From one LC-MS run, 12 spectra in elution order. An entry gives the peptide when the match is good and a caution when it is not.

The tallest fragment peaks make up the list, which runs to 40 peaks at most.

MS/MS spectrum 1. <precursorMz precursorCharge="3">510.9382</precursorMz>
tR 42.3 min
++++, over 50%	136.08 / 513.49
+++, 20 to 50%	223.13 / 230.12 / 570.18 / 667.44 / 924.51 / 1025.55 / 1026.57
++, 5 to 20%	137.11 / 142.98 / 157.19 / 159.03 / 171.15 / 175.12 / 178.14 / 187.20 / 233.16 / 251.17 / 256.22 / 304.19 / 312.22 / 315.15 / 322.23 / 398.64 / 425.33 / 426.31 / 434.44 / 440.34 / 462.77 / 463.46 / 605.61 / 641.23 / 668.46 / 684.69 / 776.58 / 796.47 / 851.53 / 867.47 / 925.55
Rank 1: YSAAITGAEGK[Carbamidomethyl]IHR
Reliability: more likely than not, 75%
Next best: another sequence or form (less likely, 25%)
Fragment ions: 175.12: y1, 312.22: y2, 425.33: y3, 667.44: y5, 796.47: y6, 867.47: y7, 434.44: y7++, 924.51: y8, 462.77: y8++, 1025.55: y9, 513.49: y9++, 570.18: y10++, 605.61: y11++, 641.23: y12++, 684.69: y13++, 251.17: b2, 322.23: b3, 233.16: b2-H2O, 304.19: b3-H2O, 223.13: a2, 136.08: imm. Y, 668.46: y5 M+1, 925.55: y8 M+1

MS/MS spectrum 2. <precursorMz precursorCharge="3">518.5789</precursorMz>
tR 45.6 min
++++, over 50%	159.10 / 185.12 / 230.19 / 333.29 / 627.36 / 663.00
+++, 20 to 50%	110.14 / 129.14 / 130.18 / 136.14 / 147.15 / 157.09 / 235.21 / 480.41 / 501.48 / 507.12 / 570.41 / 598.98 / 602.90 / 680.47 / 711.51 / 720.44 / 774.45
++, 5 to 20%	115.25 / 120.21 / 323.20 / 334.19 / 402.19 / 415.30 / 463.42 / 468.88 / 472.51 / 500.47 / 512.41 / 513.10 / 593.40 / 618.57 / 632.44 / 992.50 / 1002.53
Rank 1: NN[Deamidated]AGGHANHSLFWK
Reliability: more likely than not, 75%
Next best: N[Deamidated]NAGGHANHSLFWK (less likely, 25%)
Localization is not certain.
Fragment ions (best match): 147.15: y1, 333.29: y2, 480.41: y3, 593.40: y4, 680.47: y5, 1002.53: y8, 570.41: y9++, 598.98: y10++, 627.36: y11++, 663.00: y12++, 720.44: y13++, 230.19: b2, 415.30: b5, 129.14: y1-H2O, 618.57: y11-H2O++, 711.51: y13-H2O++, 472.51: b10-H2O++, 110.14: imm. H, 120.21: imm. F, 159.10: imm. W

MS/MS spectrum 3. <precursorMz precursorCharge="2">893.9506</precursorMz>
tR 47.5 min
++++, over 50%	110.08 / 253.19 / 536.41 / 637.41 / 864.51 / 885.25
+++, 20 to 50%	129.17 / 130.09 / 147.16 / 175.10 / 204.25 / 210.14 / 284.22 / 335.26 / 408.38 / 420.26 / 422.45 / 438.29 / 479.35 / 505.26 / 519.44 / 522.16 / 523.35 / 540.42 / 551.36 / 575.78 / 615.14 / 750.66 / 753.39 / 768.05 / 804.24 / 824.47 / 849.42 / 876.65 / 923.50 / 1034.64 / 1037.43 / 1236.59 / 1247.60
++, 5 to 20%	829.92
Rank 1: none found

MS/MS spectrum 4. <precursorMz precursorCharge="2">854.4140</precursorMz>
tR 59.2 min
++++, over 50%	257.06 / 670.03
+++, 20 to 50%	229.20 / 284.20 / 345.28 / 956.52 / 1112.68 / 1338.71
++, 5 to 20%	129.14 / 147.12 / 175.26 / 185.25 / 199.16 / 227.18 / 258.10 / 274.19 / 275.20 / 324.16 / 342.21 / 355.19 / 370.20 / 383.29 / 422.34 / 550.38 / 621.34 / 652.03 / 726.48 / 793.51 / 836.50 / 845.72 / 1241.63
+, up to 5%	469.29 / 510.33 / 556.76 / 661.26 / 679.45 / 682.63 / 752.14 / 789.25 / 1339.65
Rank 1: [Delta:H(2)C(2)]-DDLPEGVYNEQFKK
Reliability: highly likely, 85%
Next best: another sequence or form (less likely, 15%)
Fragment ions: 147.12: y1, 275.20: y2, 422.34: y3, 550.38: y4, 679.45: y5, 793.51: y6, 956.52: y7, 1112.68: y9, 556.76: y9++, 1241.63: y10, 621.34: y10++, 1338.71: y11, 670.03: y11++, 726.48: y12++, 257.06: b2, 370.20: b3, 129.14: y1-H2O, 229.20: a2, 342.21: a3, 1339.65: y11 M+1

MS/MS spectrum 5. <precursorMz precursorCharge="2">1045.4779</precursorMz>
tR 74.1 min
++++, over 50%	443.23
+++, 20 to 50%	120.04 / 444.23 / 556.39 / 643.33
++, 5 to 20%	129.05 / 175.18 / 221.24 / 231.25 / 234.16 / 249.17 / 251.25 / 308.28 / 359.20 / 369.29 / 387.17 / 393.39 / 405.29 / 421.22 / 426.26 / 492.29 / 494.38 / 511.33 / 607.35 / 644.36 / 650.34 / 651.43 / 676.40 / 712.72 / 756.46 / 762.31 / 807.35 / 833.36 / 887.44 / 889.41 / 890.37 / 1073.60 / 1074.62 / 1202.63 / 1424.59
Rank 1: IHGLADC[Trioxidation]MQGEMISLPGNR
Reliability: highly likely, 85%
Next best: another sequence or form (less likely, 15%)
Fragment ions: 175.18: y1, 443.23: y4, 556.39: y5, 643.33: y6, 756.46: y7, 887.44: y8, 1073.60: y10, 251.25: b2, 308.28: b3, 421.22: b4, 492.29: b5, 607.35: b6, 889.41: b8, 426.26: y4-NH3, 234.16: b2-NH3, 393.39: a4, 444.23: y4 M+1, 644.36: y6 M+1, 890.37: b8 M+1, 1074.62: y10 M+1

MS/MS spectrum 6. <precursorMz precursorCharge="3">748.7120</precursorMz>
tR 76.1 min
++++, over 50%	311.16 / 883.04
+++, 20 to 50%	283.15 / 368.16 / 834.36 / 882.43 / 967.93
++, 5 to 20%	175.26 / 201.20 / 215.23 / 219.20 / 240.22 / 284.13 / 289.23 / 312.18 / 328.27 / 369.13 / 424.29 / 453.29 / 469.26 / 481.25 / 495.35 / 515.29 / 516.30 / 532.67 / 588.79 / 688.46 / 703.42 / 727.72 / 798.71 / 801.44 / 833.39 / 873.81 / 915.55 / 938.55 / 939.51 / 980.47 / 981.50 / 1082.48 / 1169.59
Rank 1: M[Oxidation]YGLPAAAIAIW[Dioxidation]HSAKPENR
Reliability: more likely than not, 80%
Next best: another sequence or form (less likely, 20%)
Fragment ions: 175.26: y1, 289.23: y2, 515.29: y4, 801.44: y7, 938.55: y8, 727.72: y12++, 798.71: y14++, 532.67: y14+++, 834.36: y15++, 882.43: y16++, 588.79: y16+++, 967.93: y18++, 311.16: b2, 368.16: b3, 481.25: b4, 283.15: a2, 453.29: a4, 369.13: b3 M+1, 516.30: y4 M+1

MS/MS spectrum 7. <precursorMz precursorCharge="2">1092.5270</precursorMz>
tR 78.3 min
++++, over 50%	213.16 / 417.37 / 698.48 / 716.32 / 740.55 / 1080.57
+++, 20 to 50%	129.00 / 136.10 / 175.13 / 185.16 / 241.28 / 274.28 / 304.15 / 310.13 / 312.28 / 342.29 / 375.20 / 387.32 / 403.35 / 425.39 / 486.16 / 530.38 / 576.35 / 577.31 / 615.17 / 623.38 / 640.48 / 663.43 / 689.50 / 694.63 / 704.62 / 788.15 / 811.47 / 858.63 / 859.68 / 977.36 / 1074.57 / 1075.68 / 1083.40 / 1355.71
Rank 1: [Delta:H(2)C(2)]-DVTTGDTLC[Carbamidomethyl]DPENPIILER
Reliability: highly likely, 90%
Fragment ions: 175.13: y1, 304.15: y2, 417.37: y3, 530.38: y4, 740.55: y6, 1080.57: y9, 1355.71: y11, 241.28: b2, 342.29: b3, 615.17: b6, 716.32: b7, 425.39: b4-H2O, 811.47: b8-H2O, 213.16: a2, 1083.40: parent-H2O++

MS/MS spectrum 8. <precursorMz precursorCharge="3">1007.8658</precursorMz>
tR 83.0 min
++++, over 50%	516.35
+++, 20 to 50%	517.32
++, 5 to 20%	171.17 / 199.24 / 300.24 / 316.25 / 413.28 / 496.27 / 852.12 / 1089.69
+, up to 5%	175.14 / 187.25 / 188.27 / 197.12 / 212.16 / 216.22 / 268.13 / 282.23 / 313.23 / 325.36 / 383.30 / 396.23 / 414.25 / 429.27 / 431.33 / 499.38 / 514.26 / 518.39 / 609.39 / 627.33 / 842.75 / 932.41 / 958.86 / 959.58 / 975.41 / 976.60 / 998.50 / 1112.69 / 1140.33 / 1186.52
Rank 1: VVNTNTLTFLSQPGTPHHVVFVDPPFR picked at isotope +2
Reliability: highly likely, 90%
Fragment ions: 175.14: y1, 516.35: y4, 316.25: y5++, 976.60: y8, 199.24: b2, 313.23: b3, 499.38: y4-NH3, 396.23: b4-H2O, 171.17: a2, 517.32: y4 M+1

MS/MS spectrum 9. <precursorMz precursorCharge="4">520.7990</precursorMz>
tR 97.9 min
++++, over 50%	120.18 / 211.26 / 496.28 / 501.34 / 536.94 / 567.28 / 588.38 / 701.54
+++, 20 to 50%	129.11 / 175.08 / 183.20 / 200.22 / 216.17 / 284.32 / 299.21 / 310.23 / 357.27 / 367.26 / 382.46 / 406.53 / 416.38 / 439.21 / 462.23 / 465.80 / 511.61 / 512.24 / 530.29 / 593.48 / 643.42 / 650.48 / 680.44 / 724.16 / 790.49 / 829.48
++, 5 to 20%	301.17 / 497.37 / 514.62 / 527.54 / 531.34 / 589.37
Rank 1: [Delta:H(2)C(2)]-LAVGEALTNIAATQIGDIKR
Reliability: highly likely, 90%
Fragment ions: 175.08: y1, 416.38: y3, 588.38: y5, 701.54: y6, 829.48: y7, 465.80: y8++, 501.34: y9++, 536.94: y10++, 593.48: y11++, 650.48: y12++, 211.26: b2, 310.23: b3, 367.26: b4, 496.28: b5, 567.28: b6, 284.32: b6++, 680.44: b7, 183.20: a2, 497.37: b5 M+1, 589.37: y5 M+1

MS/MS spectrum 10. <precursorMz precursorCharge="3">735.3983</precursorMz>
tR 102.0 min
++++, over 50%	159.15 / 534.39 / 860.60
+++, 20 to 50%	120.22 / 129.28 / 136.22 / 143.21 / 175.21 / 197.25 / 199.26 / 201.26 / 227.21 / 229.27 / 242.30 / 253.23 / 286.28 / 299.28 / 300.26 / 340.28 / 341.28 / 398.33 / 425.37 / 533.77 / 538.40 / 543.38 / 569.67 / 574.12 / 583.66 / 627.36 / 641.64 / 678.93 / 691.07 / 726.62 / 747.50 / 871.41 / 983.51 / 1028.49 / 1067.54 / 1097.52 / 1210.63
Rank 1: AAVENPELGLINNW[Dioxidation]LLHIR
Reliability: highly likely, 85%
Next best: another sequence or form (less likely, 15%)
Fragment ions: 175.21: y1, 425.37: y3, 538.40: y4, 983.51: y7, 1097.52: y8, 1210.63: y9, 691.07: y11++, 747.50: y12++, 860.60: y14++, 574.12: y14+++, 1067.54: y18++, 143.21: b2, 242.30: b3

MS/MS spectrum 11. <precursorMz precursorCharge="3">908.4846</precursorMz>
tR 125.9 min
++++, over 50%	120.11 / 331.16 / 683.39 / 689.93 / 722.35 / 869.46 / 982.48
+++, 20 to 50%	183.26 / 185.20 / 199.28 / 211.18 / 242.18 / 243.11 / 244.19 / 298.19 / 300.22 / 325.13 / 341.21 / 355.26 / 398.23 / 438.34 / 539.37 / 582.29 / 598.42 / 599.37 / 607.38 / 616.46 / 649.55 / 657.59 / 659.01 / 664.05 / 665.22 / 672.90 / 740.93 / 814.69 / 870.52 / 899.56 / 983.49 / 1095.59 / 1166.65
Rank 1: FAGSPLGHEFTSLVLALLWTGGHPSK picked at isotope +1
Reliability: highly likely, 90%
Fragment ions: 331.16: y3, 582.29: y6, 683.39: y7, 869.46: y8, 982.48: y9, 1095.59: y10, 1166.65: y11, 689.93: y13++, 616.46: b12++, 672.90: b13++, 722.35: b14++, 814.69: b16++, 664.05: b13-H2O++, 120.11: imm. F, 870.52: y8 M+1, 983.49: y9 M+1

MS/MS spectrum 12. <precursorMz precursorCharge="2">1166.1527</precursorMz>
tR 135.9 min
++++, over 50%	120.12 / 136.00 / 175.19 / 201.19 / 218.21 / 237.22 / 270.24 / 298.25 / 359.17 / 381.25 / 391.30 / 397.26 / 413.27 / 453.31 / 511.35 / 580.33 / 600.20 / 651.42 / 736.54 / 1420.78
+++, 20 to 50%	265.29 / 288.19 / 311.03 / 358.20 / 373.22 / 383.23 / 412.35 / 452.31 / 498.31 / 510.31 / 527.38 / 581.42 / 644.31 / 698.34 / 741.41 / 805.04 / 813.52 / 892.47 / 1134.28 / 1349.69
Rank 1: AESIPEAVIAGASALVLTSYLVR picked at isotope +1
Reliability: highly likely, 90%
Fragment ions: 175.19: y1, 1349.69: y13, 1420.78: y14, 201.19: b2, 288.19: b3, 498.31: b5, 698.34: b7, 270.24: b3-H2O, 383.23: b4-H2O, 892.47: b9-H2O, 373.22: a4, 136.00: imm. Y

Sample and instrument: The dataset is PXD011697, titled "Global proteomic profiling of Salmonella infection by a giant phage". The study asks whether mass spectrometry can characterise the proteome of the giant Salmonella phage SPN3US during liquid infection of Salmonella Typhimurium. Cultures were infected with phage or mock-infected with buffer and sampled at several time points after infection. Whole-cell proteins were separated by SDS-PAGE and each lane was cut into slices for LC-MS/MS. Sample conditions: organism: Salmonella enterica serovar Typhimurium; material: cells; medium: M9CA medium with glucose. Digestion was done with trypsin. Instrument of acquisition: Orbitrap Fusion Lumos. The fragment scans are low resolution (about ±0.5 m/z).